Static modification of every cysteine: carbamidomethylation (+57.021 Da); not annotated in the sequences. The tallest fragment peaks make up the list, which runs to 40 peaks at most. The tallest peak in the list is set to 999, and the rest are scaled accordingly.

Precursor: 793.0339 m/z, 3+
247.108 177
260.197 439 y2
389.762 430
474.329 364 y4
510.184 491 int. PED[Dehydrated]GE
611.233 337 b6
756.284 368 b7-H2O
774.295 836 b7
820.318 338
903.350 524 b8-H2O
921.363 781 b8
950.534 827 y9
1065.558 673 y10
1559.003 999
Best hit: TPED[Dehydrated]GEYFVEYDGGNTFTILK (unlikely) or T[Dehydrated]PEDGEYFVEYDGGNTFTILK (unlikely) or TPE[Dehydrated]DGEYFVEYDGGNTFTILK (unlikely) or TPEDGE[Dehydrated]YFVEYDGGNTFTILK (unlikely)
Positional isomers that this scan does not fully resolve.

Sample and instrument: The sample comes from Rattus norvegicus. Sample details: method: nanoLC-MS/MS, data-dependent acquisition, label-free. Proteins were digested with trypsin.